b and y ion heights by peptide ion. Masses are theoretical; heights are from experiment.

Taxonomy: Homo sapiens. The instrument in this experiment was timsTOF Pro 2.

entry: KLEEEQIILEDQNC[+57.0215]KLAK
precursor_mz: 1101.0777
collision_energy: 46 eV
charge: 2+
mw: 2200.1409
mz: [371.229,459.329,757.373,861.461,870.457,983.541,1096.625,1105.531,1225.667,1331.699,1444.783]
I: [67,100,74,63,47,49,60,51,56,98,49]
annotation: ["b3","y4","b6","y7","b7","b8","b9","y9","b10","y11","y12"]

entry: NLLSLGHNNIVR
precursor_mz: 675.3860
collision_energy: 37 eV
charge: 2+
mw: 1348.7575
mz: [228.134,274.187,341.218,387.271,428.250,501.314,615.357,735.415,752.416,809.438,922.522,1009.554,1122.638]
I: [100,44,85,35,80,76,65,100,14,62,82,32,66]
annotation: ["b2","y2","b3","y3","b4","y4","y5","b7","y6","y7","y8","y9","y10"]

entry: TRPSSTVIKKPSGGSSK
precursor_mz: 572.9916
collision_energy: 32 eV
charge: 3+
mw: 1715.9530
mz: [234.145,310.156,321.177,355.209,374.203,378.198,435.220,438.251,442.241,522.252,529.273,544.327,549.835,598.362,619.305,630.321,698.899,729.389,730.409,742.415,747.400,808.460,842.473,875.495,970.568,988.579,1098.663,1275.727]
I: [12,18,6,16,32,13,25,17,33,28,16,7,49,19,100,6,13,36,26,13,17,45,19,23,6,22,6,12]
annotation: ["y2","y7++","y3","b3","y8++","y4","y5","y9++","b4","y6","b5","y11++","b10++","b11++","y7","b6","b14++","b7","y15++","b15++","y8","y16++","b8","y9","b9","y10","b10","y13"]

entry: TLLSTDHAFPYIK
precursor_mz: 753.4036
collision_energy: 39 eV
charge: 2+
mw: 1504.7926
mz: [215.139,328.223,423.260,520.313,667.381,738.419,768.389,839.426,875.477,986.494,990.504,1091.552,1178.584,1291.668,1359.694,1404.752]
I: [57,20,20,100,68,38,59,100,20,52,88,68,89,43,45,21]
annotation: ["b2","b3","y3","y4","y5","y6","b7","b8","y7","b9","y8","y9","y10","y11","b12","y12"]

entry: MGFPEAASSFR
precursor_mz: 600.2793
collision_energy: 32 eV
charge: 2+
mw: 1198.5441
mz: [189.069,336.138,409.219,496.251,567.289,638.326,767.368,864.421,1011.489,1068.511]
I: [68,71,29,53,55,100,68,45,33,45]
annotation: ["b2","b3","y3","y4","y5","y6","y7","y8","y9","y10"]

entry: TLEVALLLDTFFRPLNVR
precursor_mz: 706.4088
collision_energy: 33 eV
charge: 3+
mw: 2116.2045
mz: [215.139,344.182,443.250,514.287,524.806,575.330,598.367,632.844,689.385,740.455,745.928,754.468,802.470,837.988,887.522,952.044,1490.848]
I: [100,22,22,44,34,44,39,28,57,10,48,21,90,40,69,60,11]
annotation: ["b2","b3","b4","b5","y8++","y9++","y5","y10++","y11++","b7","y12++","y6","y13++","y14++","y15++","y16++","y12"]

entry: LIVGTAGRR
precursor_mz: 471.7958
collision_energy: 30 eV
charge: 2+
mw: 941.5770
mz: [227.175,331.220,388.242,459.279,560.326,617.348,716.416,768.473,829.500]
I: [47,45,99,67,38,69,100,56,26]
annotation: ["b2","y2","y3","y4","y5","y6","y7","b8","y8"]